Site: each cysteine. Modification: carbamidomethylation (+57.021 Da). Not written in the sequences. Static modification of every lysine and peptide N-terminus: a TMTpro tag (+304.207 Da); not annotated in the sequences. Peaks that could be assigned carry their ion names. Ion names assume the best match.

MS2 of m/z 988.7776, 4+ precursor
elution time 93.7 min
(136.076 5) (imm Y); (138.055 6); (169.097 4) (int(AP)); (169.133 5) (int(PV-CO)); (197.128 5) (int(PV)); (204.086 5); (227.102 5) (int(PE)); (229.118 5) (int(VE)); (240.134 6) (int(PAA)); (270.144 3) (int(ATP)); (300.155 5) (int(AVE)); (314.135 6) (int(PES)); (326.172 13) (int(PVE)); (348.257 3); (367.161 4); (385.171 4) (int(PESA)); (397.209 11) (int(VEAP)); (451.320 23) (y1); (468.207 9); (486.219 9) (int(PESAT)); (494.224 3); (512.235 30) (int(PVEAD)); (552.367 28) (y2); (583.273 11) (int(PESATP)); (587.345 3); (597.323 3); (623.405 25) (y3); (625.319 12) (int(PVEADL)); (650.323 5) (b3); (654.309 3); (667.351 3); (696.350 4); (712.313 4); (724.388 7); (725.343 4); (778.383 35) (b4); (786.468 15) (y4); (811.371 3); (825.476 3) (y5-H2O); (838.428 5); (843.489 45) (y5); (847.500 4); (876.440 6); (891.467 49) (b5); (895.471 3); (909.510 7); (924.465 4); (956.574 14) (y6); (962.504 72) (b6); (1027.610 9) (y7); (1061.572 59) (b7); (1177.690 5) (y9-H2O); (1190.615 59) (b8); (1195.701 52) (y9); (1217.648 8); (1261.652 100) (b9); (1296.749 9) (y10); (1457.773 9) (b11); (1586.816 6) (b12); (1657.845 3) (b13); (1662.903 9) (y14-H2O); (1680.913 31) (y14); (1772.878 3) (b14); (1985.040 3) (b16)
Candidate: CGQQLAVEAPVEADLVSTVPESATPAALGYATK
Estimated probability: 0.99
Mods: only the fixed ones
Backbone bonds with an ion: 22 of 32
Order taken from the database: C1-Q3, P10-V11, L15-V16, S17-V19, P20-A23, P25-A26

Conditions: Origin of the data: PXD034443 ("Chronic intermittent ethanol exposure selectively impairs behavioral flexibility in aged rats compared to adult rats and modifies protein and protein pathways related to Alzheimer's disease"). The sample derives from Rattus norvegicus. Experimental condition: material: hippocampus; time: aged (70 weeks old at start); tmt mix: ethanol gavage and water gavage rats; fraction: 21. Digestion of the proteins employed trypsin. Which instrument? Q Exactive HF.